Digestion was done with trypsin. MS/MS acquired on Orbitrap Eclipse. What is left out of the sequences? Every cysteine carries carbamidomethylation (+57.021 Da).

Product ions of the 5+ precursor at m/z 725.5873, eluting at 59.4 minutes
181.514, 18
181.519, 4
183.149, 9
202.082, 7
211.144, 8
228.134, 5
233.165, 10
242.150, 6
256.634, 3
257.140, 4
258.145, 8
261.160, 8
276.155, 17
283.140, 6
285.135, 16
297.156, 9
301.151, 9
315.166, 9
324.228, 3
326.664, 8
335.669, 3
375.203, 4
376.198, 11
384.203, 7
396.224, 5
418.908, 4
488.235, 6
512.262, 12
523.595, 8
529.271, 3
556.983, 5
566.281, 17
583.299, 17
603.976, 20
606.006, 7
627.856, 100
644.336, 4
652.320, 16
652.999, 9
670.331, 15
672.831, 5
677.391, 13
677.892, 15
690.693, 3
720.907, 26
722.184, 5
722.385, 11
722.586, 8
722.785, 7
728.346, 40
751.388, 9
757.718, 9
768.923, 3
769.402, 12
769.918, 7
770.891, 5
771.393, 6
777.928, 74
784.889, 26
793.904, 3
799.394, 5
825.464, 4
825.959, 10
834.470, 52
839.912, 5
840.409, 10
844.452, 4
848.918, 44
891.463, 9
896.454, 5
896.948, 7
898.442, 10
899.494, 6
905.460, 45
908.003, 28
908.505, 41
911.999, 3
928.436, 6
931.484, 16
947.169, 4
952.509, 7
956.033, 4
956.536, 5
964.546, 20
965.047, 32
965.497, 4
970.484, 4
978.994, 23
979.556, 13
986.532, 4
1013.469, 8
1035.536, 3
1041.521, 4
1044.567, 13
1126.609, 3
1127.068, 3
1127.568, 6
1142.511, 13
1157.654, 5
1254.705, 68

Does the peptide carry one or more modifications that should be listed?
No, there is none to report.

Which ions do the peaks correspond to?
mz,ion
276.16,y2
488.24,y4
644.34,y5
844.45,y7
931.48,y8
1044.57,y9
1157.65,y10
1254.71,y11
627.86,y11^2
418.91,y11^3
677.39,y12^2
720.91,y13^2
777.93,y14^2
834.47,y15^2
908.00,y16^2
964.55,y17^2
952.51,y25^3
285.14,b2
384.20,b3
512.26,b4
256.63,b4^2
583.30,b5
670.33,b6
335.67,b6^2
769.40,b7
898.44,b8
1013.47,b9
1142.51,b10
728.35,b13^2
784.89,b14^2
523.60,b14^3
848.92,b15^2
566.28,b15^3
905.46,b16^2
603.98,b16^3
978.99,b17^2
653.00,b17^3
1035.54,b18^2
690.69,b18^3
757.72,b20^3
258.15,y2-H2O
768.92,y14-H2O^2
825.46,y15-H2O^2
825.96,y15-NH3^2
899.49,y16-NH3^2
956.03,y17-NH3^2
652.32,b6-H2O
326.66,b6-H2O^2
751.39,b7-H2O
376.20,b7-H2O^2
839.91,b15-H2O^2
840.41,b15-NH3^2
896.45,b16-H2O^2
896.95,b16-NH3^2
970.48,b17-NH3^2
1127.07,b20-H2O^2
1127.57,b20-NH3^2
257.14,a2
722.18,precursor-NH3^5
183.15,int(PL-CO)
202.08,int(NS)
211.14,int(PL)
228.13,int(VQ)
233.17,int(LF-CO)
242.15,int(QI)
261.16,int(LF)
283.14,int(NSV-H2O)
297.16,int(EKG-H2O)
301.15,int(NSV)
315.17,int(EKG)
324.23,int(PLL)
375.20,int(FVQ)
677.89,y12^2 13C
722.39,precursor-NH3^5 13C
722.59,precursor-NH3^5 13C2
722.79,precursor-NH3^5 13C3
908.51,y16^2 13C
956.54,y17-NH3^2 13C
965.05,y17^2 13C

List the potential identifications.
1) HFVQASVEDEKGQIQLFLNSVPLLSSLRPDEK (high, 99%)

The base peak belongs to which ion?
The m/z 627.856 peak is y11^2, meaning the last 11 residues (PLLSSLRPDEK), charge 2+.

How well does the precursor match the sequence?
The theoretical value, m/z 725.5872, yields a relative error of +0.2 ppm.